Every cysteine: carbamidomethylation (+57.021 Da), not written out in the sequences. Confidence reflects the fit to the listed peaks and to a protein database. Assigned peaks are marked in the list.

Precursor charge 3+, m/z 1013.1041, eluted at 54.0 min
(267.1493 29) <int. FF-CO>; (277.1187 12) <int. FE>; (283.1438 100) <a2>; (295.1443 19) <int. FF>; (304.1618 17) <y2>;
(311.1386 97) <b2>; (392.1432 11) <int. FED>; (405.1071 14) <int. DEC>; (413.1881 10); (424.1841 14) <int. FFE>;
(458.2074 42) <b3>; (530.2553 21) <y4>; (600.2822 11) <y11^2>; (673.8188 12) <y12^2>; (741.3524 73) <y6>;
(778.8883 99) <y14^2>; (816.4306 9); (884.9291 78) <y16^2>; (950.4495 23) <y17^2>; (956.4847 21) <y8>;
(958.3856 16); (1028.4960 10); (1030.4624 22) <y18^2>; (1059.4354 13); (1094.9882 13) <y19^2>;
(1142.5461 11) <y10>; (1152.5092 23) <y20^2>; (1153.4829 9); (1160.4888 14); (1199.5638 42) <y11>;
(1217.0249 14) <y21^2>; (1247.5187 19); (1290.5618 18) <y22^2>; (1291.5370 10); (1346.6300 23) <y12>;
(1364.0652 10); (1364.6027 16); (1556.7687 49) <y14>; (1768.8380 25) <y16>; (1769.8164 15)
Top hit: FYFFEDECMPDPLFGGESKPNPEER
Conf.: 0.99
Chemical formula: C137H189N31O44S2
Order taken from the database: F1-Y2, P10-D11, P12-L13, G16-E17, S18-K19, P20-N21, P22-E23, E24-R25

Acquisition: The origin of the sample is Giardia duodenalis assemblage B. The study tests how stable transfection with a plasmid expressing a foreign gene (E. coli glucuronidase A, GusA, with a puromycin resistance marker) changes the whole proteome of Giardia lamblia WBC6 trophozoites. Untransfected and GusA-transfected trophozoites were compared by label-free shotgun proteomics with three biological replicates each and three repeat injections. Sample details: strain: WBC6; material: trophozoites; genotype: wild type (untransfected); medium: modified TYI-S-33. The protein sample was treated with trypsin for digestion. Note that the data were acquired on Q Exactive HF with HCD fragmentation.